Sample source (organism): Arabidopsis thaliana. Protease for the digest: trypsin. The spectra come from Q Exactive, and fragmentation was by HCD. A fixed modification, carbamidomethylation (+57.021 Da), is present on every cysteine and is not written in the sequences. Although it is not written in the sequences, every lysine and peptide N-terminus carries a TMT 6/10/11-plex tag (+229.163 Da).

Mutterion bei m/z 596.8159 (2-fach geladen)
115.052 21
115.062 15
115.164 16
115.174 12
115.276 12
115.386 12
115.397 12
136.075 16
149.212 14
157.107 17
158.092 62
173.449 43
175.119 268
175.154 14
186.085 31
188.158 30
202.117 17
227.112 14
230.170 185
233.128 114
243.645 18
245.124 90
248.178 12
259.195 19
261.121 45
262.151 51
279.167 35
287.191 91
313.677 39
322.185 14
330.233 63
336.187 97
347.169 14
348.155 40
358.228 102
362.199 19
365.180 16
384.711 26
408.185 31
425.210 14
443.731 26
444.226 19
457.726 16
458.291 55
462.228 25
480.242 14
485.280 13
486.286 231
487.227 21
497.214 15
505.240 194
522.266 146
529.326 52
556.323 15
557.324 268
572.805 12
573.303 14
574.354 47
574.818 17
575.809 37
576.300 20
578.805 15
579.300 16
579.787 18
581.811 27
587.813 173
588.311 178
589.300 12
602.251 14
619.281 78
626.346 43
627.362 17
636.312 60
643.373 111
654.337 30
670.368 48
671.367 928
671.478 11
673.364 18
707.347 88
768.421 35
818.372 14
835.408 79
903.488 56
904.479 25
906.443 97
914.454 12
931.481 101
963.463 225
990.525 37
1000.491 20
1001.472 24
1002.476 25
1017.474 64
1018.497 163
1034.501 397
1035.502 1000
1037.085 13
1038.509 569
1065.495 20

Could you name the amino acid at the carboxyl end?
R, that is, arginine.

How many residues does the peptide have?
A total of 9 residues.

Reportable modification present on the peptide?
No, none.

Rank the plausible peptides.
GAQANPYSR
Match confidence: 0.99

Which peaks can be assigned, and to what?
y(1) (175.119), y(2) (262.151), y(3) (425.210), y(4) (522.266), y(5) (636.312), y(6) (707.347), y(7) (835.408), y(8) (906.443), b(1) (287.191), b(2) (358.228), b(3) (486.286), b(4) (557.324), b(5) (671.367), b(6) (768.421), b(7) (931.481), y(1)-H2O (157.107), y(1)-NH3 (158.092), y(2)-NH3 (245.124), y(3)-NH3 (408.185), y(4)-NH3 (505.240), y(5)-NH3 (619.281), y(7)-NH3 (818.372), b(5)-NH3 (654.337), b(7)-NH3 (914.454), a(1) (259.195), a(2) (330.233), a(3) (458.291), a(4) (529.326), a(5) (643.373), a(7) (903.488), parent-H2O++ (587.813), internal-AN (186.085), internal-PY-CO (233.128), internal-PY (261.121), internal-PYS (348.155), imm. Y (136.075), intact tag (230.170), parent-H2O++ M+1 (588.311)

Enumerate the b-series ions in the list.
b1, b2, b3, b4, b5, b6 and b7.